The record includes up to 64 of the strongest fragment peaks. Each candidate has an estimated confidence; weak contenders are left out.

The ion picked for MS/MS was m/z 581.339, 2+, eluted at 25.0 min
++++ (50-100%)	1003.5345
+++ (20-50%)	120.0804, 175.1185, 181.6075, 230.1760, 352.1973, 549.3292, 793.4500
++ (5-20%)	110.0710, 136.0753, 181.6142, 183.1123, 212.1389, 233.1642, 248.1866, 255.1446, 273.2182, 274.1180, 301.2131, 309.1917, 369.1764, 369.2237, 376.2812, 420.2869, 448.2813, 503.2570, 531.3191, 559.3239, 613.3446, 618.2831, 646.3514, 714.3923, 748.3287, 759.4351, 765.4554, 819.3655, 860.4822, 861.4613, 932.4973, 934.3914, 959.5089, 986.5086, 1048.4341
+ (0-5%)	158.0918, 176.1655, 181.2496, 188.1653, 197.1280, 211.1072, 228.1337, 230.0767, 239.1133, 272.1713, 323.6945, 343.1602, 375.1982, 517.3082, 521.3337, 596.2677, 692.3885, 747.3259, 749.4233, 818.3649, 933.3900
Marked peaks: 793.4500 (b(5)); 352.1973 (y(3)-NH3); 175.1185 (y(1)); 120.0804 (imm. F); 613.3446 (y(5)); 861.4613 (y(7)); 255.1446 (y(2)-NH3); 369.2237 (y(3)); 714.3923 (y(6)); 158.0918 (y(1)-NH3); 521.3337 (a(3)); 272.1713 (y(2))
Leading candidate: [TMT6plex]-AFTPFPPR
Probability correct: 99%
Could also be: -
PTMs: a TMT 6/10/11-plex tag on the N-terminus
Elemental formula: C54[13C]4H85N12[15N]O12
Theoretical neutral mass: 1160.6545 Da
Source protein: tRNA-modifying protein YgfZ (ygfZ, Q8XD41)
Position in protein: 2-9

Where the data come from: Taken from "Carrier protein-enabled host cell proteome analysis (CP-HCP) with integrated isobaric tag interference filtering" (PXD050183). Material from Escherichia coli was analysed. Sample conditions: strain: DH5-alpha; material: cell lysate digest; medium: LB broth. The protein sample was treated with trypsin for digestion. Spectra from Orbitrap Fusion, fragmentation method HCD.